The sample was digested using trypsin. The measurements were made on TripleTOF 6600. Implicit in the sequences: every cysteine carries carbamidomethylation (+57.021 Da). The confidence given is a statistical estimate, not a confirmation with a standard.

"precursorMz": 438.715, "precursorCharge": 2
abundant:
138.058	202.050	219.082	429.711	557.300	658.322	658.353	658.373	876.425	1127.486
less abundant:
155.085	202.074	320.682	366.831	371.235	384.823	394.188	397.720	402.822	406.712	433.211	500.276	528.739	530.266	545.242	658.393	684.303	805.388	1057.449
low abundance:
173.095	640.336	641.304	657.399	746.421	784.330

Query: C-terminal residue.
Arginine, written R.

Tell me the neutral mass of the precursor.
The calculation (m/z − 1.00728) × 2 returns 875.415 Da.

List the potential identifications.
AM[+15.9949]TGEVPR
ID confidence: 99%
Alternative assignments: nothing close

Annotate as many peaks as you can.
mz,ion
371.235,y3
500.276,y4
557.300,y5
658.353,y6
805.388,y7
219.082,b2
640.336,y6-18
641.304,y6-17
320.682,y6-18^2
394.188,y7-18^2
684.303,b7-18
406.712,precursor-64^2
429.711,precursor-18^2
876.425,precursor

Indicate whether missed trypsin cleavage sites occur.
None.

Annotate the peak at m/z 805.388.
The ion at m/z 805.388 is y7, corresponding to the last 7 residues (MTGEVPR), charge 1+.